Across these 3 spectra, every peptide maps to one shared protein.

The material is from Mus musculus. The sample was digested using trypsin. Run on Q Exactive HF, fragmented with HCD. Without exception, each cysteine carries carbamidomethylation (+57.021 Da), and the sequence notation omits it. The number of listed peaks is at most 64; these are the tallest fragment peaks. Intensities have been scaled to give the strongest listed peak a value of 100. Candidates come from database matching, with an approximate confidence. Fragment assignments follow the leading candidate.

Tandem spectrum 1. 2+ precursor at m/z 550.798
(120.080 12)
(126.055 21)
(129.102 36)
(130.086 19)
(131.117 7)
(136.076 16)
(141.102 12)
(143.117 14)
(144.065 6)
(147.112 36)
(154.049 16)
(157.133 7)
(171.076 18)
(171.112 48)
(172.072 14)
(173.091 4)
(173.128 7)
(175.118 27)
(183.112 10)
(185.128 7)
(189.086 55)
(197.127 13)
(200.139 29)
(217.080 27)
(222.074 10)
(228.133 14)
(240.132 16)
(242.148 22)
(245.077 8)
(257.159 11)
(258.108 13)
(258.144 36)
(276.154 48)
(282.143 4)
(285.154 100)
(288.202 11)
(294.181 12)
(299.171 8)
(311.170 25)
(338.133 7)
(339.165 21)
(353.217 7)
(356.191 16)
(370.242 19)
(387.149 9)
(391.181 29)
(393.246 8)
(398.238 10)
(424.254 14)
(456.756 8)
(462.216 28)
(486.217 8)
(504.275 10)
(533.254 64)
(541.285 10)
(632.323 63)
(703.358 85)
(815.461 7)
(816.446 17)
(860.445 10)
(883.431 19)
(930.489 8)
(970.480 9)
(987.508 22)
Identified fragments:
| m/z | ion |
|---|---|
| 129.102 | y1-18 |
| 130.086 | y1-17 |
| 143.117 | a2 |
| 147.112 | y1 |
| 157.133 | internal-LA-28 |
| 171.112 | b2 |
| 172.072 | internal-GN |
| 185.128 | internal-LA |
| 200.139 | internal-NL-28 |
| 217.080 | internal-DE-28 |
| 228.133 | internal-NL |
| 242.148 | internal-AVA |
| 245.077 | internal-DE |
| 257.159 | a3 |
| 258.108 | internal-AAD |
| 258.144 | y2-18 |
| 276.154 | y2 |
| 285.154 | b3 |
| 299.171 | internal-NLA |
| 356.191 | internal-GNLA |
| 370.242 | a4 |
| 387.149 | internal-AADE |
| 391.181 | y3 |
| 398.238 | b4 |
| 462.216 | y4 |
| 533.254 | y5 |
| 632.323 | y6 |
| 703.358 | y7 |
| 816.446 | y8 |
| 930.489 | y9 |
| 970.480 | y10-17 |
| 987.508 | y10 |
Assignment: LGNLAVAADEK (near certain, 99%)

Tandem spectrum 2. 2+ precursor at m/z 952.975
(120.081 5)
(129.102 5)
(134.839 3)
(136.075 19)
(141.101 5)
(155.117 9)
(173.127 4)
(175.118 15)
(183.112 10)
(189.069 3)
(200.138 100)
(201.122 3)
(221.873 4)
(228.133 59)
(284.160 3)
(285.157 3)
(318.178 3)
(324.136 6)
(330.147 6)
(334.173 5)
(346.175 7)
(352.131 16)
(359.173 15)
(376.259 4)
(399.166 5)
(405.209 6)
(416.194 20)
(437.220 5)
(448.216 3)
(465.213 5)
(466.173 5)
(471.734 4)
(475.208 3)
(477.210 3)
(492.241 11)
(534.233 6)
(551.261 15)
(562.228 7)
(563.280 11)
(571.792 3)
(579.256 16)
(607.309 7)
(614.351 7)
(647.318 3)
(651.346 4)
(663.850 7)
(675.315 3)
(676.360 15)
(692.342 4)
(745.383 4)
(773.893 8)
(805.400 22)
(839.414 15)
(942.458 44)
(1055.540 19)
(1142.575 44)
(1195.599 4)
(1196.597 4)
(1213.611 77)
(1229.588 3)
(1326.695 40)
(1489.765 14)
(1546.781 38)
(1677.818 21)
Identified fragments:
| m/z | ion |
|---|---|
| 136.075 | immonium Y |
| 173.127 | internal-SL-28 |
| 175.118 | y1 |
| 183.112 | internal-SL-18 |
| 189.069 | internal-MG |
| 200.138 | a2 |
| 201.122 | internal-SL |
| 228.133 | b2 |
| 334.173 | internal-GYI |
| 352.131 | internal-MGY |
| 359.173 | b3 |
| 399.166 | b4-17 |
| 405.209 | y3 |
| 416.194 | b4 |
| 465.213 | internal-IMGY |
| 471.734 | y8^2+ |
| 475.208 | y4-17 |
| 492.241 | y4 |
| 551.261 | a5 |
| 562.228 | b5-17 |
| 563.280 | y5 |
| 571.792 | y10^2+ |
| 579.256 | b5 |
| 607.309 | y11^2+ |
| 663.850 | y12^2+ |
| 675.315 | b6-17 |
| 676.360 | y6 |
| 692.342 | b6 |
| 745.383 | y13^2+ |
| 773.893 | y14^2+ |
| 805.400 | y7 |
| 839.414 | y15^2+ |
| 942.458 | y8 |
| 1055.540 | y9 |
| 1142.575 | y10 |
| 1195.599 | y11-18 |
| 1196.597 | y11-18 M+1 |
| 1213.611 | y11 |
| 1229.588 | b11 |
| 1326.695 | y12 |
| 1489.765 | y13 |
| 1546.781 | y14 |
| 1677.818 | y15 |
Assignment: NIMGYIASLHELASTER (near certain, 99%)

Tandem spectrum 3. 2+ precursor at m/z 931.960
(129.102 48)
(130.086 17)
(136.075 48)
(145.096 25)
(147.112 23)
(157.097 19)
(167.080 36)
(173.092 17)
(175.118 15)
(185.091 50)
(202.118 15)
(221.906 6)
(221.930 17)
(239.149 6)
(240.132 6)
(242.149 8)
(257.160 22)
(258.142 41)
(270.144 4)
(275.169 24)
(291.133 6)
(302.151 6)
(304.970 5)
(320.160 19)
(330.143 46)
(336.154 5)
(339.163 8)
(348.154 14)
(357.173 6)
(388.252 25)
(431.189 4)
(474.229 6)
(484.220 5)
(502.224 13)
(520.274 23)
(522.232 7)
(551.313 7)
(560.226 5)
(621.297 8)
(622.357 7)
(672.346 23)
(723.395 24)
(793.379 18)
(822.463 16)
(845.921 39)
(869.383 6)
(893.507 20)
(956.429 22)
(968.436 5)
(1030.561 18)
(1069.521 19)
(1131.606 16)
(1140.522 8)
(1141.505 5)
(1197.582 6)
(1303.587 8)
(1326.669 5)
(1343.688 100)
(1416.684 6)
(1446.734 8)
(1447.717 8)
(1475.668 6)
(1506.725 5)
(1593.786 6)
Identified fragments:
| m/z | ion |
|---|---|
| 129.102 | y1-18 |
| 130.086 | y1-17 |
| 136.075 | immonium Y |
| 145.096 | a2 |
| 147.112 | y1 |
| 157.097 | internal-PS-28 |
| 167.080 | internal-PS-18 |
| 173.092 | b2 |
| 185.091 | internal-PS |
| 242.149 | a3 |
| 257.160 | y2-18 |
| 258.142 | y2-17 |
| 270.144 | b3 |
| 275.169 | y2 |
| 330.143 | internal-PSY-18 |
| 336.154 | internal-TAY |
| 339.163 | b4-18 |
| 348.154 | internal-PSY |
| 357.173 | b4 |
| 388.252 | y3 |
| 502.224 | b5-18 |
| 551.313 | y4 |
| 621.297 | b12^2+ |
| 622.357 | y5 |
| 672.346 | y12^2+ |
| 723.395 | y6 |
| 822.463 | y7 |
| 845.921 | y15^2+ |
| 893.507 | y8 |
| 1030.561 | y9 |
| 1131.606 | y10 |
| 1140.522 | b11 |
| 1326.669 | y12-17 |
| 1343.688 | y12 |
| 1475.668 | b14 |
| 1506.725 | y13 |
| 1593.786 | y14 |
Assignment: TAPSYPDTHAVTAYLQK (near certain, 99%)

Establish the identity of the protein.
Alsin (Als2, Q920R0).